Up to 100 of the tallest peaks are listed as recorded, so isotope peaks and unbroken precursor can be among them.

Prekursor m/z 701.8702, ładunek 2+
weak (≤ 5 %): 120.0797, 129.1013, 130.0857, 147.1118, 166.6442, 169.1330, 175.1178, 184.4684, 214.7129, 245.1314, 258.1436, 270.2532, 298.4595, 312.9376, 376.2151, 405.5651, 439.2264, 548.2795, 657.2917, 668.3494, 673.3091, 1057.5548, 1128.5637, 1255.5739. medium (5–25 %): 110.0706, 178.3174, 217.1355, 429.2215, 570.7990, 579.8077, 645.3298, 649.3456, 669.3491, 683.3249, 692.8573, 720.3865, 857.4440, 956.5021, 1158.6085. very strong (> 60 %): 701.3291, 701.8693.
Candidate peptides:
1. LMTTVHATTATQK - 0.99
Modified residues: none | Precursor mass error: -2.0 ppm | Intensity explained: 58% | Observed mass: 1401.726 Da | Peptide ends: one end was not made by the enzyme
Peak labels: H immonium 110.0706 | y1-H2O 129.1013 | y1-NH3 130.0857 | y1 147.1118 | a2 217.1355 | b2 245.1314 | y2-NH3 258.1436 | y3 376.2151 | y8++ 429.2215 | int(TTVH) 439.2264 | y11-H2O++ 570.7990 | y11++ 579.8077 | y12++ 645.3298 | y6 649.3456 | precursor-H2O++ 692.8573 | precursor++ 701.8693 | y7 720.3865 | y8 857.4440 | y9 956.5021 | y10 1057.5548 | b11 1128.5637 | y11 1158.6085

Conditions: Species in the dataset: Yarrowia lipolytica and Rhodotorula toruloides. The sample: strain: IFO0880; material: cells; method: label-free data-dependent acquisition, Orbitrap Fusion Lumos. Proteolysis: trypsin. Fragment ions were generated by HCD.